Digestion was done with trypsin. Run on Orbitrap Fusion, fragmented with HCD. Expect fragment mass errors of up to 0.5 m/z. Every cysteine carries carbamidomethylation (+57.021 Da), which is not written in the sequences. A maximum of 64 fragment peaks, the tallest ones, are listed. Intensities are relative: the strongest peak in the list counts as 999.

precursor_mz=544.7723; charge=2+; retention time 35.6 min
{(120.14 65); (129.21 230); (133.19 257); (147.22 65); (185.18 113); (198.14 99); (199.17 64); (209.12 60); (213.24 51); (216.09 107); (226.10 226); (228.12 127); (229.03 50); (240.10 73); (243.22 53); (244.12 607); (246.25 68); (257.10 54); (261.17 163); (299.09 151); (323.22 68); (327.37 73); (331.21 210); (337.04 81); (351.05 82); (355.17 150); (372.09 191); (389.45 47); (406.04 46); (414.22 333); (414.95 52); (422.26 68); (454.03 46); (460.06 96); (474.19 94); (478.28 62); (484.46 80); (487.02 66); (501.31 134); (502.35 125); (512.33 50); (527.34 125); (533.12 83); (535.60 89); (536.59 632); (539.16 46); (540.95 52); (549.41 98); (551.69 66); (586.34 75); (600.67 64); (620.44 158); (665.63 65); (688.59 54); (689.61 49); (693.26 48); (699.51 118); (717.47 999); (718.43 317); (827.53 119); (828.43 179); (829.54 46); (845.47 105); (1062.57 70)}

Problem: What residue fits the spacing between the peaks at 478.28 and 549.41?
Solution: With a residue mass of 71.04, alanine (A) matches the gap of 71.13.

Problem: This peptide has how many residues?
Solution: Residue count: 10.

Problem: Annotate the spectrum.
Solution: 147.22 (y1 +K), 331.21 (y3 +SP), 478.28 (y4 +F), 549.41 (y5 +A), 620.44 (y6 +A), 717.47 (y7 +P), 372.09 (b3 +DQQ), 129.21 (y1-H2O), 414.22 (y8-H2O 2+), 355.17 (b3-NH3), 216.09 (a2), 512.33 (a5), 226.10 (b2-H2O or y2-H2O), 244.12 (b2 or y2), 827.53 (b8-H2O or y8-H2O), 828.43 (b8-NH3 or y8-NH3), 845.47 (y8 or b8), 535.60 (parent-H2O 2+), 536.59 (parent-NH3 2+), 120.14 (imm. F), 718.43 (y7 M+1)

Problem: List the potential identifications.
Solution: DQQPAAFSPK, 99%

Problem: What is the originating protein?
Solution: Putative PQQ-linked dehydrogenase (TK0001_4166, A0A2N9ATZ4), residues 421 to 430 (not unique: other genes encoding it, 2).

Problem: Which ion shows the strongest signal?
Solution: The annotation at m/z 717.47 is y7, which stands for the last 7 residues (PAAFSPK), charge 1+.

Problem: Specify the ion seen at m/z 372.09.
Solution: That's b3 at m/z 372.09, in other words the first 3 residues (DQQ), charge 1+.